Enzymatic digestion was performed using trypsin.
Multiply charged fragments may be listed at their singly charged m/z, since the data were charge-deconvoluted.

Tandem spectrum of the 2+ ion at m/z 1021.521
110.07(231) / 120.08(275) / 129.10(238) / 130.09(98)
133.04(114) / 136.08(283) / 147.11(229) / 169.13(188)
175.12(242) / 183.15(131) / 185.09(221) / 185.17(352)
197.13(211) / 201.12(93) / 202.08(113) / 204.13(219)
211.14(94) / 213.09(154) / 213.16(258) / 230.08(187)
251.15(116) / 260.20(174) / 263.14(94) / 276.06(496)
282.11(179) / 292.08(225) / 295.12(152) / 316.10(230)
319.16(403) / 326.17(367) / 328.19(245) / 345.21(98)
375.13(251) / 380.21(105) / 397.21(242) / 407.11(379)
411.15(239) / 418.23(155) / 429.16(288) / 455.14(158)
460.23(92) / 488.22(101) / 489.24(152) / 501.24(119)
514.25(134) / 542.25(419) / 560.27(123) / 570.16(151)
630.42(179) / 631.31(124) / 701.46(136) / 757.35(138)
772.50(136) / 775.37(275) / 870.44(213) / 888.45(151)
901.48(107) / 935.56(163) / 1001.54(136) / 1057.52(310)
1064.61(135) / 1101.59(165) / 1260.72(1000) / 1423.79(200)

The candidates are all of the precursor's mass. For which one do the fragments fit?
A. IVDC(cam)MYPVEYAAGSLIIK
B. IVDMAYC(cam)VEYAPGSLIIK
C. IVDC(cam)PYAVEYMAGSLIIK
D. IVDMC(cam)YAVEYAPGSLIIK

The answer is A. Per candidate, the matched b and y ions number 12 for A, 5 for B, 7 for C and 7 for D.

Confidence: near certain, 99%
Annotation: y1-H2O 129.10; y1-NH3 130.09; immonium C(cam) 133.04; immonium Y 136.08; y1 147.11; a2 185.17; b2 213.16; y2 260.20; int PVE 326.17; b3 328.19; int VDC(cam) 375.13; int DC(cam)M 407.11; int C(cam)MY 455.14; b4 488.22; int YPVE 489.24; int PVEYA 560.27; y6 630.42; int PVEYAA 631.31; y7 701.46; y8 772.50; y9 935.56; y10 1064.61; y12 1260.72; y13 1423.79